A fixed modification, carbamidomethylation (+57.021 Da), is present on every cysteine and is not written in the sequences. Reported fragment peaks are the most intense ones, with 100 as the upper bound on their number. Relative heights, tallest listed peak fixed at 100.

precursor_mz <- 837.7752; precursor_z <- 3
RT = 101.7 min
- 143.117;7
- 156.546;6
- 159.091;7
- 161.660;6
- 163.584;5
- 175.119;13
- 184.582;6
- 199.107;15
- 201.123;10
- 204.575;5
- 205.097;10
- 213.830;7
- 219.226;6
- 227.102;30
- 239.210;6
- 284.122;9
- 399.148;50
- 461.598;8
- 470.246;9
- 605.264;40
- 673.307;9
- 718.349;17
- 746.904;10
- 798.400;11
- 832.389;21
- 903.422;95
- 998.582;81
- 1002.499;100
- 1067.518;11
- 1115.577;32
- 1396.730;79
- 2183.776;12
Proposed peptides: {"(-17.03)-QAAVDHINAVIPEGDPENTLLALK": 0.90}
Molecular formula: C111H179N29O37
Calculated monoisotopic mass: 2510.3017 Da
Protein match: Ras GTPase-activating-like protein IQGAP2 (IQGAP2, Q13576)
Protein positions: 304-327
Stretches of unproven order: Q1-H6, P12-D15, P16-K24
Interpreted peaks: {"b10": 1002.499, "b9": 903.422, "y9": 998.582, "y13": 1396.730, "int. PEGD": 399.148, "b6": 605.264, "b11": 1115.577, "int. PE": 227.102, "b8": 832.389, "b7": 718.349, "int. PE-28": 199.107, "int. PEG": 284.122}

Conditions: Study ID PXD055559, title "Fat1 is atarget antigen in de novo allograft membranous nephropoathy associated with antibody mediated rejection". Organism of origin: Homo sapiens. Experimental condition: material: kidney allograft glomeruli (laser-microdissected, FFPE). The peptides result from digestion with trypsin. Mass spectrometer used: Q Exactive.